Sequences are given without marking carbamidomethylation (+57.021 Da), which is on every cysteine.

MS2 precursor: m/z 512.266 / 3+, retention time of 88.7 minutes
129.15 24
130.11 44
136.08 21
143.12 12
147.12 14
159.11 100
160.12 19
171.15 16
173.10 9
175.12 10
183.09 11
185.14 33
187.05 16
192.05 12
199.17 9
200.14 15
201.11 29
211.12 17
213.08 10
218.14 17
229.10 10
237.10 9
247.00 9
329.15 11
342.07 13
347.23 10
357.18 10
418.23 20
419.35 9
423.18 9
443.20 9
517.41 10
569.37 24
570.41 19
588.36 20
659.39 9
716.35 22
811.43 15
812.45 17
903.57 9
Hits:
  YTASPLWGAAVAEAK, probability 0.99
Modifications: none; Elemental formula: C71H107N17O21; Calculated mass: 1533.7827 Da; Matched intensity: 55%; Cleavages seen: 9 of 14; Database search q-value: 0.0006; Protein match: Tryptophan synthase beta chain-like PALP domain-containing protein (AB1Y20_001679, A0AB34KC13); Location: 367-381; Measured neutral mass: 1533.776 Da; Stretches of unproven order: Y1-S4, P5-W7
Annotation: 147.12 [y1]; 218.14 [y2]; 347.23 [y3]; 418.23 [y4]; 517.41 [y5]; 588.36 [y6]; 659.39 [y7]; 716.35 [y8]; 423.18 [b4]; 129.15 [y1-H2O]; 130.11 [y1-NH3]; 200.14 [y2-H2O]; 201.11 [y2-NH3]; 329.15 [y3-H2O]; 237.10 [a2]; 136.08 [Imm-Y]; 159.11 [Imm-W]

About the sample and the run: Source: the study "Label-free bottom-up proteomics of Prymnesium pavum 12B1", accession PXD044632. The sample material stems from Prymnesium parvum. Peptides were generated by digestion with trypsin. The measurements used Orbitrap Fusion as the mass spectrometer and HCD for fragmentation. MS2 resolution: low (0.5 m/z tolerance).